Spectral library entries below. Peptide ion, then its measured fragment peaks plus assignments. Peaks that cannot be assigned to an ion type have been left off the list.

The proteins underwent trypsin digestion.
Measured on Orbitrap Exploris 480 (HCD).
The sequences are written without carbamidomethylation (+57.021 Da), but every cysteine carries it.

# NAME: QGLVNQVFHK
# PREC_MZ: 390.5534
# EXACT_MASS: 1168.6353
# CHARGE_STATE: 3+
m/z	Abundance	annotation
120.081	1000	F immonium
129.102	635	y1-H2O+
110.071	338	H immonium
101.071	270	a1+
431.241	235	y3+
147.113	204	y1+
284.170	198	y2+
530.309	174	y4+
380.230	145	b4-H2O+
772.411	117	y6+
281.161	113	b3-H2O+
641.339	97	y5-NH3+
169.060	93	b2-NH3+
299.171	91	b3+
266.162	90	y2-H2O+
130.086	86	y1-NH3+
658.364	77	y5+
622.330	63	b6-H2O+
623.317	62	b6-NH3+
512.290	56	b5+
168.077	55	b2-H2O+
495.259	55	b5-NH3+
Confidence in the match: 99%

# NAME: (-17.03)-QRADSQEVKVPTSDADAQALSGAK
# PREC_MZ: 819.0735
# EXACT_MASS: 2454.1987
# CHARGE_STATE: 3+
m/z	Abundance	annotation
1331.643	1000	y14+
129.102	805	y1-H2O+
562.788	760	b10++
897.406	579	b8+
666.325	348	y14++
1025.504	323	b9+
1124.569	313	b10+
798.336	293	b7+
553.783	167	b10-H2O++
1133.541	117	y12+
745.417	111	y8+
931.485	105	y10+
1234.589	105	y13+
362.203	87	y4+
147.112	86	y1+
1046.508	79	y11+
860.443	77	y9+
454.201	72	b4+
716.364	70	y15++ iso1
669.293	69	b6+
399.672	68	b7++
715.858	65	y15++
228.170	57	internal VK
1313.637	56	y14-H2O+
275.171	54	y3+
855.899	51	b16++
869.407	51	a8+
762.866	46	b14++
1107.553	46	b10-H2O+ iso1
400.220	44	internal QALS
611.312	42	b11++
199.107	41	internal PT
1106.548	40	b10-H2O+
587.229	39	internal PTSDAD
475.287	36	y5+
171.113	35	internal PT-CO
661.832	33	b12++
546.317	32	y6+
Confidence in the match: 99%

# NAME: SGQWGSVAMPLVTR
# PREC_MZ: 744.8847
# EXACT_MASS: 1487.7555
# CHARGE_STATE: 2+
m/z	Abundance	annotation
1030.572	1000	y10+
787.451	823	y7+
585.371	493	y5+
101.071	480	Q immonium
273.119	446	b3+
1216.652	426	y11+
973.548	369	y9+
716.410	363	y6+
886.522	259	y8+
175.119	198	y1+
185.165	186	internal LV-CO
159.092	179	W immonium
459.197	153	b4+
145.061	146	b2+
516.220	134	b5+
213.160	125	internal LV
186.087	120	internal GQ
276.167	87	y2+
684.315	72	b7-H2O+
431.205	64	a4+
201.123	56	internal VT
773.354	56	b8+
158.093	53	y1-NH3+
Confidence in the match: 99%

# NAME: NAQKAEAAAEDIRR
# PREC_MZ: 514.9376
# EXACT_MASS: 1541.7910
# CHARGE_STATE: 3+
m/z	Abundance	annotation
551.286	1000	y10++
615.335	759	y11++
158.093	654	a2+
550.249	585	b11++
101.071	542	Q immonium
679.364	534	y12++
222.655	446	y3++
186.087	348	b2+
175.119	347	y1+
670.854	267	y12-NH3++
314.145	245	b3+
671.346	234	y5-NH3+
451.243	158	y8++
509.265	153	parent-NH3+++
102.055	148	E immonium
444.303	136	y3+
297.120	111	b3-NH3+
453.247	93	y12+++
1099.495	87	b11+
280.169	86	y4++
606.821	76	y11-NH3++
112.087	73	R-NH3 immonium
201.088	64	internal AE
Confidence in the match: 99%

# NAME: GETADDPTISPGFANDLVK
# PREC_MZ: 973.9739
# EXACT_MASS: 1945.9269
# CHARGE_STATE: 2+
m/z	Abundance	annotation
1047.546	1000	y10+
960.514	846	y9+
1358.731	644	y13+
288.119	288	b3+
403.145	215	internal TADD
900.395	205	b9+
571.196	175	b6-H2O+
1160.631	158	y11+
187.071	141	b2+
589.209	139	b6+
341.146	133	b4-H2O+
882.383	132	b9-H2O+
270.108	116	b3-H2O+
1473.756	108	y14+
987.424	106	b10+
1261.682	99	y12+
659.375	97	y6+
863.468	85	y8+
679.868	78	y13++
399.222	78	internal PTIS
173.093	74	internal TA
456.173	74	b5-H2O+
474.179	73	b5+
787.302	69	b8+
147.112	68	y1+
769.294	64	b8-H2O+
969.408	64	b10-H2O+
602.255	57	internal PGFAND
588.337	51	y5+
1029.532	45	y10-H2O+
302.097	44	internal ADD
199.107	44	internal PT
246.181	43	y2+
359.157	41	b4+
130.086	33	y1-NH3+
213.087	33	internal DP
943.484	33	y9-NH3+
159.077	33	a2+
294.181	33	internal PTI-H2O
1340.709	32	y13-H2O+
1341.708	32	y13-NH3+
145.097	32	internal TA-CO
872.397	31	a9+
312.192	30	internal PTI
Confidence in the match: 99%